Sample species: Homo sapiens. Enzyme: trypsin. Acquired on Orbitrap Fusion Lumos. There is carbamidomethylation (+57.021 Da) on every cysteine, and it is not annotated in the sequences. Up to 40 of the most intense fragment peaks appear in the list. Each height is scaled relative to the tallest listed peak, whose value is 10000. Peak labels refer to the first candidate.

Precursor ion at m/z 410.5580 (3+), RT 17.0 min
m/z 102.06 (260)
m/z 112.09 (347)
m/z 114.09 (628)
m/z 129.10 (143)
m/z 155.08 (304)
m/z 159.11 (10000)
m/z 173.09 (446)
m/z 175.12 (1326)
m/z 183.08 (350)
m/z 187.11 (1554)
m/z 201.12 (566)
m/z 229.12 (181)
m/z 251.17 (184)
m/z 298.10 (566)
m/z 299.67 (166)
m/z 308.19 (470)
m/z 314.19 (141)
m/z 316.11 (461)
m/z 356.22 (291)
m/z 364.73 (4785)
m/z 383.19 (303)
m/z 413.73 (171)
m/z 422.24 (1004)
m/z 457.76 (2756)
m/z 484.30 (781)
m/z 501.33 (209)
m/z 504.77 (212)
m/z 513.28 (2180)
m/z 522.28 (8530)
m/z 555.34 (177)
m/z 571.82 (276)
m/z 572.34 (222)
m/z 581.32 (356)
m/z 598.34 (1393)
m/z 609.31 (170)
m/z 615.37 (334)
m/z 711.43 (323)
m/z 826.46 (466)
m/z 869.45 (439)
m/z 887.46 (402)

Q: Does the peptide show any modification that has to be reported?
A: No, none.

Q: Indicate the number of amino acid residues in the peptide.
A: Residues: 11.

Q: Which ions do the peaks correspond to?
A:
* 175.12 = y1+
* 251.17 = y4++
* 615.37 = y5+
* 308.19 = y5++
* 364.73 = y6++
* 422.24 = y7++
* 457.76 = y8++
* 522.28 = y9++
* 571.82 = y10++
* 187.11 = b2+
* 314.19 = y2-NH3+
* 484.30 = y4-NH3+
* 598.34 = y5-NH3+
* 299.67 = y5-NH3++
* 711.43 = y6-NH3+
* 356.22 = y6-NH3++
* 826.46 = y7-NH3+
* 413.73 = y7-NH3++
* 513.28 = y9-H2O++
* 159.11 = a2+
* 201.12 = int VE-CO
* 229.12 = int VE
* 298.10 = int EAD-H2O
* 316.11 = int EAD
* 102.06 = Imm-E
* 112.09 = Imm-R-NH3

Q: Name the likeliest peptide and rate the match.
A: SVEADINGLRR
Assignment confidence: 0.99

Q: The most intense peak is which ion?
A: The ion a2+ gives the peak at m/z 159.11; it corresponds to the first 2 residues (SV), charge 1+, minus CO.